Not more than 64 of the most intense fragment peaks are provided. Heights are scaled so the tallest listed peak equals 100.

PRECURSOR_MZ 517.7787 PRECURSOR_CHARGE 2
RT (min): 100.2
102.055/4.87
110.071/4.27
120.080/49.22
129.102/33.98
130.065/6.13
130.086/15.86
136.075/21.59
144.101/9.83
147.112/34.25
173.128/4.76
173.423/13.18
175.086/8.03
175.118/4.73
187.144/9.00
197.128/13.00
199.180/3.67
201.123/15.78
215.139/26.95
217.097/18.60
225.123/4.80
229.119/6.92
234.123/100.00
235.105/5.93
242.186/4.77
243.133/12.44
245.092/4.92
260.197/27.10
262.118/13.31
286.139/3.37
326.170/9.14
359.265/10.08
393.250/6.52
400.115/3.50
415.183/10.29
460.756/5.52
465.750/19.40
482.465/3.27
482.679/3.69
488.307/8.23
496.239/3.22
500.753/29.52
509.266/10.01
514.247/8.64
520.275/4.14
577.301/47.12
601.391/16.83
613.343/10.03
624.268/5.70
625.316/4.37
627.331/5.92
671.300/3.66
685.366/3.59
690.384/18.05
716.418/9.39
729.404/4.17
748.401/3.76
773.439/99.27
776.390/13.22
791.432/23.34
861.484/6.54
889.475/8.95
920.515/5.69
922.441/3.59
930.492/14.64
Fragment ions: Imm-E at 102.055, Imm-F at 120.080, y1-H2O at 129.102, y1-NH3 at 130.086, y1 at 147.112, internal DL-CO at 201.123, internal LE-CO at 215.139, internal LE-H2O at 225.123, internal DL at 229.119, a2 at 234.123, y2-H2O at 242.186, internal LE at 243.133, b2-NH3 at 245.092, y2 at 260.197, b2 at 262.118, internal GDL at 286.139, y3 at 359.265, internal GDLE at 415.183, y8++ at 460.756, y4 at 488.307, parent-NH3++ at 509.266, y5 at 601.391, y6 at 716.418, y7 at 773.439, y8 at 920.515
Best candidate: NFGDLEVLK
Posterior probability: 99%
Modified residues: none | Chemical formula: C47H75N11O15 | Cleavages seen: 8 of 8 | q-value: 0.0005 | Neutral mass: 1033.543 Da | Order not shown by the fragments: none

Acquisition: Experimental condition: material: cell lysate; treatment: vehicle (DMSO); time: 4 h. The digest was prepared with trypsin. Data acquired on Orbitrap Fusion.